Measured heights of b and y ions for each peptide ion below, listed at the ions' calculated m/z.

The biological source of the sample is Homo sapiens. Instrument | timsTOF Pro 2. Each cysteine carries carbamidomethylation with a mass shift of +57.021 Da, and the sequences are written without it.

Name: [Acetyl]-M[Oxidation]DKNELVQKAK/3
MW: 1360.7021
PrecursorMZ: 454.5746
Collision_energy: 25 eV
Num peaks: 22
218.150 36 y_2
338.634 73 b_5^2+
343.732 75 y_6^2+
346.245 118 y_3
395.176 45 b_6^2+
433.175 78 b_3
444.710 99 b_7^2+
465.274 71 y_8^2+
474.303 524 y_4
529.322 52 y_9^2+
547.218 120 b_4
572.787 53 b_9^2+
573.372 715 y_5
586.835 314 y_10^2+
608.306 71 b_10^2+
676.261 999 b_5
686.456 141 y_6
789.345 147 b_6
815.499 55 y_7
888.413 50 b_7
929.541 36 y_8
1016.472 24 b_8

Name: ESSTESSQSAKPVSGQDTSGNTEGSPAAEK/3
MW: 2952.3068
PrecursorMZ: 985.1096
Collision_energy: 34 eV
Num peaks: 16
515.282 493 y_5
621.236 670 b_6
659.336 582 y_7
795.866 493 b_16^2+
818.358 645 y_17^2+
903.903 873 b_18^2+
916.419 670 y_19^2+
994.396 607 b_10
1059.501 455 y_22^2+
1060.491 266 y_11
1123.530 999 y_23^2+
1147.996 708 b_23^2+
1210.562 822 y_25^2+
1318.612 152 b_13
1325.607 734 y_27^2+
1404.108 430 b_29^2+

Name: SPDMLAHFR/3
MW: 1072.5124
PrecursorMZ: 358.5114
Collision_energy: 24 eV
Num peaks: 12
230.127 534 y_3^2+
265.645 659 y_4^2+
322.187 409 y_2
387.708 267 y_6^2+
431.159 363 b_4
445.221 74 y_7^2+
459.246 346 y_3
530.283 925 y_4
615.281 62 b_6
643.367 999 y_5
774.408 221 y_6
889.435 454 y_7

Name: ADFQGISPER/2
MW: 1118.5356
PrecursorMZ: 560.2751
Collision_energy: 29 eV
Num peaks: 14
304.162 27 y_2
334.140 116 b_3
401.214 153 y_3
462.198 60 b_4
488.246 485 y_4
519.220 94 b_5
601.330 148 y_5
632.304 43 b_6
658.352 999 y_6
719.336 33 b_7
786.410 230 y_7
933.479 97 y_8
945.431 26 b_9
1048.506 39 y_9

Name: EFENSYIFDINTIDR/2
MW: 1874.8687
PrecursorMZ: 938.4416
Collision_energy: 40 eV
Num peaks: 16
290.146 517 y_2
406.161 103 b_3
504.278 241 y_4
520.204 197 b_4
607.236 126 b_5
618.321 316 y_5
731.405 280 y_6
770.299 253 b_6
846.432 608 y_7
883.383 162 b_7
993.500 999 y_8
1030.452 43 b_8
1106.584 182 y_9
1258.563 39 b_10
1269.647 316 y_10
1470.722 209 y_12

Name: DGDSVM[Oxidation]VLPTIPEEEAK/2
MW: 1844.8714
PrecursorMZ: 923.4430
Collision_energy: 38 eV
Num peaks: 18
288.083 43 b_3
375.115 205 b_4
474.183 186 b_5
476.235 116 y_4
621.218 275 b_6
702.330 867 y_6
720.287 434 b_7
815.415 213 y_7
833.371 999 b_8
916.462 143 y_8
930.424 201 b_9
1013.515 941 y_9
1031.471 108 b_10
1126.599 391 y_10
1144.555 194 b_11
1225.667 252 y_11
1370.651 186 b_13
1372.703 240 y_12

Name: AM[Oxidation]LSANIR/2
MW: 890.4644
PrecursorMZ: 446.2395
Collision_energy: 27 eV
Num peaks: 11
219.080 107 b_2
288.203 54 y_2
332.164 34 b_3
402.246 45 y_3
419.196 22 b_4
473.283 99 y_4
490.233 74 b_5
560.315 452 y_5
673.399 999 y_6
717.360 60 b_7
820.435 45 y_7

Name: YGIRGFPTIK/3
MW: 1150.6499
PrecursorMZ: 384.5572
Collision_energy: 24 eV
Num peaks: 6
361.245 805 y_3
466.290 611 y_8^2+
494.801 999 y_9^2+
547.299 139 b_5
662.387 291 y_6
694.367 846 b_6

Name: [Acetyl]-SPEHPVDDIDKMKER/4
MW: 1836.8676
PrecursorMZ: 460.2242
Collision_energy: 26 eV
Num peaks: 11
227.103 869 b_2
295.632 478 b_5^2+
345.166 686 b_6^2+
356.145 695 b_3
493.204 999 b_4
574.249 243 b_10^2+
575.282 764 y_9^2+
590.257 365 b_5
624.816 87 y_10^2+
673.343 930 y_11^2+
689.325 478 b_6

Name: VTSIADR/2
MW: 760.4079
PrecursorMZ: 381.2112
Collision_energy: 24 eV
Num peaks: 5
201.123 193 b_2
361.183 346 y_3
474.267 120 y_4
561.299 999 y_5
662.347 696 y_6